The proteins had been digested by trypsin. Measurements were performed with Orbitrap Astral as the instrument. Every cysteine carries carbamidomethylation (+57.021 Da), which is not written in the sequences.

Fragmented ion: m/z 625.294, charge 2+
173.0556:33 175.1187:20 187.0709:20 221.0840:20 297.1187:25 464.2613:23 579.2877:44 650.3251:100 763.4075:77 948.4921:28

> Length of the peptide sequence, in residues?
The peptide is 12 residues long.

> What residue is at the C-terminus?
R = arginine.

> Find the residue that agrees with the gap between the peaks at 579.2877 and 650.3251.
A residue mass of 71.0371, that of alanine (A), matches the observed gap of 71.0374.

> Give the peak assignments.
173.0556 = b2; 175.1187 = y1; 187.0709 = internal EG; 464.2613 = y4; 579.2877 = y5; 650.3251 = y6; 763.4075 = y7; 948.4921 = y9

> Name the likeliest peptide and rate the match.
GDEGQLADFAAR 99%

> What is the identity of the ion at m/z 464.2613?
m/z 464.2613 is assigned as y4, that is, the last 4 residues (FAAR), charge 1+.

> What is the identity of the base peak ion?
m/z 650.3251 is due to y6, that is, the last 6 residues (ADFAAR), charge 1+.